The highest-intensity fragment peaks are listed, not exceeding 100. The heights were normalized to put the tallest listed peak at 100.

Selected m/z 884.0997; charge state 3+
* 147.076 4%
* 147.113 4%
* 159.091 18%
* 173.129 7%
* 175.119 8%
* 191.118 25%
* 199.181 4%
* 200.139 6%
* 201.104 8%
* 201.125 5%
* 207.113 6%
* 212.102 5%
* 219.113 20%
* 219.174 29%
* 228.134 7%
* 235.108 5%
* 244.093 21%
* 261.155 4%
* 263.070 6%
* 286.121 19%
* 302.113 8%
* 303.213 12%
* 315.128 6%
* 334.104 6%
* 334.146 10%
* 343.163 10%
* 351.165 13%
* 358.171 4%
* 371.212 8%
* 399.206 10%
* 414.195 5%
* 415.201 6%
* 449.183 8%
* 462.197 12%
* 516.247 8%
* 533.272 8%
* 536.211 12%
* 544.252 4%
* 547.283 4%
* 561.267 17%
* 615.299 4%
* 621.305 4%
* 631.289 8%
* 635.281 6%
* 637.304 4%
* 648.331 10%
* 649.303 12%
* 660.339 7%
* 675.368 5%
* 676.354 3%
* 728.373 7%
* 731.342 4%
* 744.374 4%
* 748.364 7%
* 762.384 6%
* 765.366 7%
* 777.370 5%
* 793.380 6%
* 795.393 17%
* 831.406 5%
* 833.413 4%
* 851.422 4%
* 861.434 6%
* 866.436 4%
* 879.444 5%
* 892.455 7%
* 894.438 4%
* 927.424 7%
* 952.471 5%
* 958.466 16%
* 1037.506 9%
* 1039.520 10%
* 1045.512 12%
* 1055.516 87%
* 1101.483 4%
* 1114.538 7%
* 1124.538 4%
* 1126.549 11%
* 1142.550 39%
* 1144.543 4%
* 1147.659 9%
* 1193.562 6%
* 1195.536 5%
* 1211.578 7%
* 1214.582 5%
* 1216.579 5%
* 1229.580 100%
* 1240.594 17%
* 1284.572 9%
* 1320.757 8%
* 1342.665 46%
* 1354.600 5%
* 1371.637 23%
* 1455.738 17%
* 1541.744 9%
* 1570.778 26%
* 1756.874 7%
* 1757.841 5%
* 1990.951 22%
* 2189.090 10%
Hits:
1. FADQVVSFWDLLSSPYFTEDRK, almost certain
Chemical formula: C124H176N28O37
Calculated monoisotopic mass: 2649.2751 Da
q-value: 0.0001
Protein match: Epiplakin (EPPK1, P58107)
Species: Homo sapiens
Precursor neutral mass: 2649.277 Da
Peak assignments:
147.11	y1
159.09	immonium W
173.13	internal-LS-CO
191.12	a2
200.14	internal-QV-CO
201.10	b2-H2O
201.13	internal-LS
207.11	internal-SF-CO
219.11	b2
228.13	internal-QV
235.11	internal-SF
244.09	internal-DQ
302.11	internal-WD
303.21	y2
315.13	internal-ADQ
334.15	b3
343.16	internal-DQV
414.20	internal-ADQV
415.20	internal-WDL
449.18	internal-FWD
462.20	b4
533.27	a5
536.21	internal-SFWD
547.28	y4
561.27	b5
615.30	y10^2+
648.33	y5
660.34	b6
728.37	y12^2+
777.37	y13-NH3^2+
795.39	y6
866.44	a8
894.44	b8
952.47	y15^2+
958.47	y7
1037.51	y8-H2O
1045.51	y17^2+
1055.52	y8
1124.54	y9-H2O
1142.55	y9
1195.54	b10
1211.58	y10-H2O
1216.58	y20^2+
1229.58	y10
1342.67	y11
1455.74	y12
1570.78	y13
1756.87	y14
1990.95	y16
2189.09	y18

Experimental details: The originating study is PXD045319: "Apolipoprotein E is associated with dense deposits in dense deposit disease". The specimen is from Homo sapiens. Digestion: trypsin.